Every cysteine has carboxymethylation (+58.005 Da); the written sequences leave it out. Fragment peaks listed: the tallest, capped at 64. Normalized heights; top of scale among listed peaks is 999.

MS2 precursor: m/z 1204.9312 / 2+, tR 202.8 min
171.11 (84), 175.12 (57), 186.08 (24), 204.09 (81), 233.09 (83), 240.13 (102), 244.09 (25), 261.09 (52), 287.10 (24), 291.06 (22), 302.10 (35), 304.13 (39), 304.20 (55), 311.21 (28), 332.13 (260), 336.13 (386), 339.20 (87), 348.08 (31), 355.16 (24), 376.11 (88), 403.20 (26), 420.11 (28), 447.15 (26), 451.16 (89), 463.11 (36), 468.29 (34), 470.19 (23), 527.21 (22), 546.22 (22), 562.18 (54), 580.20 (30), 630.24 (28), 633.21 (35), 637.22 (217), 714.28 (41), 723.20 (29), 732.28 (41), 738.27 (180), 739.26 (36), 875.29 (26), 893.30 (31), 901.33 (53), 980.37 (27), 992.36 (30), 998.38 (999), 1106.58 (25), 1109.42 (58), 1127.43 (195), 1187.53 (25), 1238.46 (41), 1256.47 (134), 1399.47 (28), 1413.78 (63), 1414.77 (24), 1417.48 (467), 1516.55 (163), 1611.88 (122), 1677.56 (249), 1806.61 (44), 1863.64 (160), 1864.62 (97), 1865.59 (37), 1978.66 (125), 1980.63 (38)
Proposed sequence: GLCVDGECVCEEPYTGEDCR
Est. probability: 99%
Modifications: only the fixed ones; Chemical formula: C94H141N23O43S4; Precursor mass error: +1.7 ppm; Neutral mass: 2407.848 Da; Residues the ladder does not order: G1-L2
Assignments:
mz,ion
998.38,y8
1417.48,y11
336.13,y2
332.13,b3
1677.56,y13
637.22,y5
1127.43,y9
738.27,y6
1516.55,y12
1863.64,y15
1256.47,y10
1978.66,y16
451.16,y3
376.11,internal CVD
171.11,b2
233.09,internal CV-CO
1109.42,y9-H2O
175.12,y1
901.33,y7
261.09,internal CV
1806.61,y14
732.28,b7
714.28,b7-H2O
1238.46,y10-H2O
304.13,a3
463.11,internal DGEC
302.10,internal DGE
348.08,internal GEC
893.30,b8
580.20,y4
992.36,b9
420.11,internal CEE
1399.47,y11-H2O
980.37,y8-H2O
875.29,b8-H2O
447.15,internal GECV
291.06,internal EC
546.22,b5

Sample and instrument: Organisms in this study: Callithrix jacchus and Mus musculus. The sample: health: normal; time: adult; extract: postsynaptic density fraction. Cleaved with trypsin. Recorded with HCD fragmentation (instrument: Q Exactive HF-X).